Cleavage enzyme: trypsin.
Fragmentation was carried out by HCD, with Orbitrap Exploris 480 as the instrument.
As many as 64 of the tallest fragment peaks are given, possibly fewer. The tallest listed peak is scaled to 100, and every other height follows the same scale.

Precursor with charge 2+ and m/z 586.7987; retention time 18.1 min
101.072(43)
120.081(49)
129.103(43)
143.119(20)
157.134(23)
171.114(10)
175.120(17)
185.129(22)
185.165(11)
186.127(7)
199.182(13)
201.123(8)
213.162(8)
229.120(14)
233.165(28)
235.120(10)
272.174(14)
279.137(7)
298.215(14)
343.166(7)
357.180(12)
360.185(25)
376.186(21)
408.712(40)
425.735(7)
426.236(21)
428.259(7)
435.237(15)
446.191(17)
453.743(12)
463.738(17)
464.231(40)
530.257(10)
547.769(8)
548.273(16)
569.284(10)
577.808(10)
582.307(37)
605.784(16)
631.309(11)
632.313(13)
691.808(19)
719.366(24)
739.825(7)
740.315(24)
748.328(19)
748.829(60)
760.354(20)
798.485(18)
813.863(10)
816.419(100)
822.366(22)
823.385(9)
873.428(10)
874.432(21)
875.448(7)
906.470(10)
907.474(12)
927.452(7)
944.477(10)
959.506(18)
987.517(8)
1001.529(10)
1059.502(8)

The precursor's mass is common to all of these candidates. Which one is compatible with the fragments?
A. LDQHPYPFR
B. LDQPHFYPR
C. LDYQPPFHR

B, i.e. LDQPHFYPR.

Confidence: almost certain
Labelled peaks: 816.419 (y6+) | 120.081 (imm(F)) | 101.072 (imm(Q)) | 408.712 (y6++) | 464.231 (y7-NH3++) | 582.307 (y4+) | 360.185 (y5++) | 719.366 (y5+) | 175.120 (y1+) | 435.237 (y3+) | 229.120 (b2+) | 272.174 (y2+) | 357.180 (b3+) | 944.477 (y7+) | 530.257 (y8++) | 1059.502 (y8+) | 201.123 (a2+) | 927.452 (y7-NH3+)